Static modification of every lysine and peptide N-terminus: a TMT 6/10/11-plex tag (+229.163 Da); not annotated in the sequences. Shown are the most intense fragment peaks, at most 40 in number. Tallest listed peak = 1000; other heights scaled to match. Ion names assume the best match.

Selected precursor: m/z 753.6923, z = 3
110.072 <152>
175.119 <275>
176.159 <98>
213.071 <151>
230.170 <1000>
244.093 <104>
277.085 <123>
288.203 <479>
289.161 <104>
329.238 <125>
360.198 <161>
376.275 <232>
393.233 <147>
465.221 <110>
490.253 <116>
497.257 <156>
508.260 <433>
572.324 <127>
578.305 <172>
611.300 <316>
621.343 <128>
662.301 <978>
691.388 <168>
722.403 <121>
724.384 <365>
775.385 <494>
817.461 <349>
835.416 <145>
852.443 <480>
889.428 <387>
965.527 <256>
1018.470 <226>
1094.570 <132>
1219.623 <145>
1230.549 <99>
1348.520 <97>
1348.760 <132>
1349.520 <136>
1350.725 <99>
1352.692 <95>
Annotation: 110.072 = immonium H, 175.119 = y1, 230.170 = tag ion, 244.093 = int. NE, 277.085 = int. EM(+15.99), 289.161 = y2, 360.198 = y3, 490.253 = b2, 497.257 = y4, 611.300 = y5, 662.301 = b4, 724.384 = y6, 775.385 = b5, 835.416 = y7-NH3, 852.443 = y7, 889.428 = b6, 965.527 = y8, 1018.470 = b7, 1094.570 = y9, 1230.549 = b9-CH4SO
Suggested sequence: MEGDLNEM(+15.99)EIQLNHANR
Match confidence: 99%
Molecular formula: C89[13C]4H152N27[15N]O33S2; Intensity explained: 63%; Bond coverage: 14 of 16; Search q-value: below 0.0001; Residues the ladder does not order: M1-E2, G3-D4

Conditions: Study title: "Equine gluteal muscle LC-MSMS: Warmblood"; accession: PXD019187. The biological material was derived from Equus caballus. Sample details: strain: Warmblood; material: gluteus medius muscle; mixed groups: myofibrillar myopathy and control horses in one TMT10 set; extract: RIPA buffer protein extract, tryptic peptides. Proteins were cut into peptides with trypsin. The spectra were recorded on Q Exactive HF.